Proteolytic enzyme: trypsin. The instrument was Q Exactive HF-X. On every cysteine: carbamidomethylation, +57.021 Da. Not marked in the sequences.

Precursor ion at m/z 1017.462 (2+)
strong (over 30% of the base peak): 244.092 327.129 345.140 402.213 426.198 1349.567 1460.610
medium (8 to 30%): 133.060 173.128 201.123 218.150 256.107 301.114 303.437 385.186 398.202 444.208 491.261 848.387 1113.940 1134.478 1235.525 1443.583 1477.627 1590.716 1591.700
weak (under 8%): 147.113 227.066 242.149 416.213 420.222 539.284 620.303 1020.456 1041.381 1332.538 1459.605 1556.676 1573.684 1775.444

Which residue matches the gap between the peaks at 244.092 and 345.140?
Taking the difference yields 101.048, in agreement with threonine (T), residue mass 101.048.

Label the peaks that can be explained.
147.113 = y1 +K, 218.150 = y2 +A, 420.222 = y3 +W[Oxidation], 491.261 = y4 +A, 620.303 = y5 +E, 848.387 = y7 +NN, 1134.478 = y10 +DGN, 1235.525 = y11 +T, 1349.567 = y12 +N, 1477.627 = y13 +Q, 1590.716 = y14 +I, 244.092 = b2 +DQ, 345.140 = b3 +T, 444.208 = b4 +V, 201.123 = y2-NH3, 402.213 = y3-H2O, 1332.538 = y12-NH3, 1459.605 = y13-H2O, 1460.610 = y13-NH3, 1573.684 = y14-NH3, 227.066 = b2-NH3, 327.129 = b3-H2O, 426.198 = b4-H2O, 539.284 = b5-H2O, 416.213 = a4, 242.149 = internal IQ

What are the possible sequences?
1) DQTVIQNTDGNNNEAW[Oxidation]AK [probable, 90%]